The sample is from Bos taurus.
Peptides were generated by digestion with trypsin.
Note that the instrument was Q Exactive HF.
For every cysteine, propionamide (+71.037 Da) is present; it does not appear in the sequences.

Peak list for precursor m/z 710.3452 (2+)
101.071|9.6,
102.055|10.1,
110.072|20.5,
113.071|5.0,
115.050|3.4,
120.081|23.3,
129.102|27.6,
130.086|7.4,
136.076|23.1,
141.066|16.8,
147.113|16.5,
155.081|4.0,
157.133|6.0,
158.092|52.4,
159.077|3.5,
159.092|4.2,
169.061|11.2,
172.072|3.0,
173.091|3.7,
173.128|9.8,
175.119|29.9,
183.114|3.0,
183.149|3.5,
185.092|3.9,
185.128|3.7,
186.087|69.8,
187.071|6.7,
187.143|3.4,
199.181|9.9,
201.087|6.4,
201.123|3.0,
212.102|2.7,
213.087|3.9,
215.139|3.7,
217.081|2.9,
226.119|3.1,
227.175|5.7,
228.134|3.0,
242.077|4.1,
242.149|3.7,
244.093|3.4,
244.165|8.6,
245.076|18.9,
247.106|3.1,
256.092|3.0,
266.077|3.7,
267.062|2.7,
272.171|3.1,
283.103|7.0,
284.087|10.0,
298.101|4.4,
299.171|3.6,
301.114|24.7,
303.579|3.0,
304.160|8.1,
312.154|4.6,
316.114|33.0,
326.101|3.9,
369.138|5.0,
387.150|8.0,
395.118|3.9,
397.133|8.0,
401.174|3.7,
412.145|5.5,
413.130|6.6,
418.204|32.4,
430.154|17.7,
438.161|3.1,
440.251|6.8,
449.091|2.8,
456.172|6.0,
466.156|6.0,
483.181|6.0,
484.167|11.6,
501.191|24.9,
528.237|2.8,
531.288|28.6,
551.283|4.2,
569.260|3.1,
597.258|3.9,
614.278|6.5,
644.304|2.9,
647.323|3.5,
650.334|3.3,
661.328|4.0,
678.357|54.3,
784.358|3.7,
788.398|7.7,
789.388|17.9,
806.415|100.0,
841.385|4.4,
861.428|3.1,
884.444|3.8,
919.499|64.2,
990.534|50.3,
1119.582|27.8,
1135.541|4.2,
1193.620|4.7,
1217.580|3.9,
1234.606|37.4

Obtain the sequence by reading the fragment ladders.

With a charge of 2+, the precursor at m/z 710.3452 amounts to 1418.676 Da as a neutral molecule.

Reading from the C-terminal end, the y series starts at water plus a proton (19.018):
y1 175.119: +156.101 = R
y2 304.160: +129.041 = E
y3 418.204: +114.044 = N
y4 531.288: +113.084 = L/I
y5 678.357: +147.069 = F
y6 806.415: +128.058 = Q
y7 919.499: +113.084 = L/I
y8 990.534: +71.035 = A
y9 1119.582: +129.048 = E
y10 1234.606: +115.024 = D
Beyond the last y ion, up to the whole peptide (MH+): 185.08 = a gap consistent with A + N, or G + Q

The b ladder begins at 1.007 (a proton) and is read from the N-terminus:
b2 186.087: +185.080 = a gap consistent with A + N, or G + Q
b3 301.114: +115.027 = D
b4 430.154: +129.040 = E
b5 501.191: +71.037 = A
b6 614.278: +113.087 = L/I

What the steps support is [gap 185.080]DEALQFLNER; they leave the rest open. Leu and Ile weigh the same, so both are written L.

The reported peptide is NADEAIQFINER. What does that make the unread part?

185.080 = NA (calculated 185.080)
Whole peptide: calculated 1418.679 Da, measured 1418.676.

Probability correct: 0.99
Ions assigned:
175.119,y1
304.160,y2
418.204,y3
531.288,y4
678.357,y5
806.415,y6
919.499,y7
990.534,y8
1119.582,y9
1234.606,y10
186.087,b2
301.114,b3
430.154,b4
501.191,b5
614.278,b6
401.174,y3-NH3
661.328,y5-NH3
788.398,y6-H2O
789.388,y6-NH3
551.283,y9-H2O 2+
1217.580,y10-NH3
169.061,b2-NH3
283.103,b3-H2O
284.087,b3-NH3
412.145,b4-H2O
413.130,b4-NH3
483.181,b5-H2O
484.167,b5-NH3
158.092,a2
157.133,internal-AI-CO
159.077,internal-AD-CO
173.091,internal-EA-CO
185.128,internal-AI
187.071,internal-AD
201.087,internal-EA
217.081,internal-DE-CO
228.134,internal-IN
242.149,internal-IQ
244.093,internal-NE
245.076,internal-DE
298.101,internal-ADE-H2O
316.114,internal-ADE
387.150,internal-ADEA
101.071,imm Q
102.055,imm E
120.081,imm F